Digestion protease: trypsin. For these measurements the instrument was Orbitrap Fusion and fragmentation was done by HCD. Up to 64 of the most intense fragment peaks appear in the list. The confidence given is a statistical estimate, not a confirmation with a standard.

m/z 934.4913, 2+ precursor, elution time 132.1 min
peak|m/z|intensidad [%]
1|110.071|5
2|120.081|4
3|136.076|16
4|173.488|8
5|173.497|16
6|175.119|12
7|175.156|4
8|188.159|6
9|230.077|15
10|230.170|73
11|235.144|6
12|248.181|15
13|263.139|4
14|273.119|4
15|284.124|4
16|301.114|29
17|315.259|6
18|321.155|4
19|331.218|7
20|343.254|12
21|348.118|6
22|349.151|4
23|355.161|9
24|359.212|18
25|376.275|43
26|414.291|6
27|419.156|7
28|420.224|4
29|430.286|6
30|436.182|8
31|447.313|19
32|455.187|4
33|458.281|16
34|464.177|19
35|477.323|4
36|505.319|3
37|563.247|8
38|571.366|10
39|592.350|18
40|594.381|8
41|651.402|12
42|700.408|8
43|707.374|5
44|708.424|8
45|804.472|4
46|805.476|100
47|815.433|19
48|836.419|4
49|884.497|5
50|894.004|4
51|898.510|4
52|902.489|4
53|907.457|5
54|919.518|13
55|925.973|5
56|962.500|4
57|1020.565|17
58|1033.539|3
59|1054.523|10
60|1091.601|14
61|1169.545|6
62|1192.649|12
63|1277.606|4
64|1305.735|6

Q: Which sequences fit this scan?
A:
  DGGAYVLTATNPGGFAK[TMT6plex] (99%)

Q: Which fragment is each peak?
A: {"immonium F": 120.08, "immonium Y": 136.08, "b3": 230.08, "cleaved tag": 230.17, "YV-CO internal": 235.14, "YV internal": 263.14, "a4": 273.12, "b4": 301.11, "GGAY internal": 349.15, "y1": 376.28, "y2-NH3": 430.29, "a5": 436.18, "y2": 447.31, "b5": 464.18, "b6": 563.25, "y3": 594.38, "y4": 651.40, "y5": 708.42, "y6": 805.48, "y7-NH3": 902.49, "y7": 919.52, "parent-NH3++": 925.97, "y8": 1020.57, "y9": 1091.60, "y10": 1192.65, "y11": 1305.74}

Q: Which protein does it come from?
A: Titin (A0A480SN35), residues 16303 to 16319 (other genes whose proteins hold it: 19).

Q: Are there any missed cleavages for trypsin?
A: None.

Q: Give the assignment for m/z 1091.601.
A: At m/z 1091.601: y9, corresponding to the last 9 residues (ATNPGGFAK), charge 1+.

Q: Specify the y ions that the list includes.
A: y1, y2, y3, y4, y5, y6, y7, y8, y9, y10 and y11.